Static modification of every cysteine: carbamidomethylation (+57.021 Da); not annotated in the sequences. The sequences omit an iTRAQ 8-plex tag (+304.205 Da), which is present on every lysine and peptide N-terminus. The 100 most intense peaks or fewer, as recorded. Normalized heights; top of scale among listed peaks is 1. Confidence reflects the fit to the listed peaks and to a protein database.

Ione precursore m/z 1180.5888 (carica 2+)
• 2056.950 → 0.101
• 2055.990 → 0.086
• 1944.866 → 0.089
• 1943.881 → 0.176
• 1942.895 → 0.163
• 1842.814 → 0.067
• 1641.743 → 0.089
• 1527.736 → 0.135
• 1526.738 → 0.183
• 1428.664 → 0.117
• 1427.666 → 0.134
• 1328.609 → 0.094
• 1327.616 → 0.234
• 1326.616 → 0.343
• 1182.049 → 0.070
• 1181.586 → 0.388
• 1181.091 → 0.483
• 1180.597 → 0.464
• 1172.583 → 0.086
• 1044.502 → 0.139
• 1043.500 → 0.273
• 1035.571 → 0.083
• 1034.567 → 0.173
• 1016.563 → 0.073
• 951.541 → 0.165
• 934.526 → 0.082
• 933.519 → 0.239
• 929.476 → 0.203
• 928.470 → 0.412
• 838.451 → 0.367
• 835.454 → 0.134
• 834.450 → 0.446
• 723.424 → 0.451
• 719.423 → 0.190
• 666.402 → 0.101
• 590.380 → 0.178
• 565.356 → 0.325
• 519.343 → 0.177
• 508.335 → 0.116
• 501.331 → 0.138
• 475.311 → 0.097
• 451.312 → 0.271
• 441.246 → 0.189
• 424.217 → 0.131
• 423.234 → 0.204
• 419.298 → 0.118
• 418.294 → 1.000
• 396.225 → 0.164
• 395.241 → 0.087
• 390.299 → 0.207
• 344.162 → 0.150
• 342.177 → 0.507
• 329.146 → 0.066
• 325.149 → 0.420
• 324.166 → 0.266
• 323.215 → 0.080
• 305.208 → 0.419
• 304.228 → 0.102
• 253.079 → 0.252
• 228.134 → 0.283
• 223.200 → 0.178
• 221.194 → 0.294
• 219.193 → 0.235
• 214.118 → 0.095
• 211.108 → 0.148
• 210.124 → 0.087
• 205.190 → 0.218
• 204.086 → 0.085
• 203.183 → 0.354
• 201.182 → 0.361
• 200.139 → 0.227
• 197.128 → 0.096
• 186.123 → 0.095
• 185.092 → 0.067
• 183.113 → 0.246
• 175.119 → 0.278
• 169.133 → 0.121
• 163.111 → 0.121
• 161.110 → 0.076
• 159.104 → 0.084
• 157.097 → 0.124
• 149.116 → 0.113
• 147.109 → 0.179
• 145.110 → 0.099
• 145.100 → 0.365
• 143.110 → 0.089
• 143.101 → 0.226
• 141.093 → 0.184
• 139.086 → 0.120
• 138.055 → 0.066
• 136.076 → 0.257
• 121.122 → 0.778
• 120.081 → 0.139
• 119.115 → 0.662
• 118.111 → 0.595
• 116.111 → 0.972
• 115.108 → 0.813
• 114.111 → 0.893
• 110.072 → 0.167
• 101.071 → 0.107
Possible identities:
* ITAEDVTPADDAQYMFLR [almost certain]
Mods: only the fixed ones; Intensity explained: 53%; Bonds covered: 10 of 17; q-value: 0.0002; From protein: Spectrin beta chain (C7M84_024728, A0A423U089); Position in protein: 1123-1140; Measured neutral mass: 2359.163 Da; Stretches of unproven order: P8-D10, A12-L17
Ion assignments:
175.119: y1
928.470: y7
1043.500: y8
1326.616: y11
1427.666: y12
1526.738: y13
1641.743: y14
1942.895: y17
418.294: b1
519.343: b2
590.380: b3
719.423: b4
834.450: b5
933.519: b6
1034.567: b7
501.331: b2-H2O
1016.563: b7-H2O
390.299: a1
1180.597: precursor^2
101.071: immonium Q
136.076: immonium Y
114.111: reporter
115.108: reporter
116.111: reporter
118.111: reporter
119.115: reporter
121.122: reporter
419.298: b1 iso1
835.454: b5 iso1
929.476: y7 iso1
934.526: b6 iso1
1035.571: b7 iso1
1044.502: y8 iso1
1181.091: precursor^2 iso1
1181.586: precursor^2 iso2
1327.616: y11 iso1
1328.609: y11 iso2
1428.664: y12 iso1
1527.736: y13 iso1

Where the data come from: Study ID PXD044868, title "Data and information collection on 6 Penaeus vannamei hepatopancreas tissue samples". The sample material stems from Penaeus vannamei. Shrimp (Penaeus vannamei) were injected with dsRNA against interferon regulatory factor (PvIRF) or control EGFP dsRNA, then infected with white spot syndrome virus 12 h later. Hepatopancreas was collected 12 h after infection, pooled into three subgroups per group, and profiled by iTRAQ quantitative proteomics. Sample details: material: hepatopancreas; treatment: white spot syndrome virus infection; time: 12 h post infection. The proteins were cleaved with trypsin. Instrument = Q Exactive HF.